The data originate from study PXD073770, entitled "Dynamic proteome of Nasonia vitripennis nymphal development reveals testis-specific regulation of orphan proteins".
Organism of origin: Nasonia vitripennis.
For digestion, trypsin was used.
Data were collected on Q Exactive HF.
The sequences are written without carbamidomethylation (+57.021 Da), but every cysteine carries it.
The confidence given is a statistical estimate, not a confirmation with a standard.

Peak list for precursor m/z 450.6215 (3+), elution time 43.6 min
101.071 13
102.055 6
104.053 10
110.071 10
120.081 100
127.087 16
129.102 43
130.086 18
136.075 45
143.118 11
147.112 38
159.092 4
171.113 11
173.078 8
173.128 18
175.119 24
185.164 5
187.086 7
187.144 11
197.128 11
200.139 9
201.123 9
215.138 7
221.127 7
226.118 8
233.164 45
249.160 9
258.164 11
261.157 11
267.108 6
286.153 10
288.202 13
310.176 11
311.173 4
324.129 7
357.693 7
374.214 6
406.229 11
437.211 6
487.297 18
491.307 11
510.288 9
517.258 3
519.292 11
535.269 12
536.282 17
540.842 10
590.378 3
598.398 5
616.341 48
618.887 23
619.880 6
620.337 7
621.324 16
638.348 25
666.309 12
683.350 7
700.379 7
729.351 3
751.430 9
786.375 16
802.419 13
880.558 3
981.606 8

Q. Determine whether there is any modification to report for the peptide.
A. No reportable modification.

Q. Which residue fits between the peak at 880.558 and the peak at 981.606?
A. That is a gap of 101.048, so it matches threonine (T) (residue mass 101.048).

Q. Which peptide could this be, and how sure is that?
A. LGVVTGPKPLLQK
P(correct): 99%
Also possible: n/a

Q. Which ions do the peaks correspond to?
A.
m/z 147.11: y1
m/z 598.40: y5
m/z 880.56: y8
m/z 981.61: y9
m/z 491.31: y9 2+
m/z 540.84: y10 2+
m/z 590.38: y11 2+
m/z 618.89: y12 2+
m/z 171.11: b2
m/z 129.10: y1-H2O
m/z 130.09: y1-NH3
m/z 143.12: a2
m/z 101.07: Q immonium

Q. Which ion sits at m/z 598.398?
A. That peak, m/z 598.398, is y5: the last 5 residues (PLLQK), charge 1+.

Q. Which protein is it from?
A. Aminotransferase class I/classII large domain-containing protein (A0A7M7QAB3), residues 328 to 340.

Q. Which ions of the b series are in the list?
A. b2.

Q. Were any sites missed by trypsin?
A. No, none.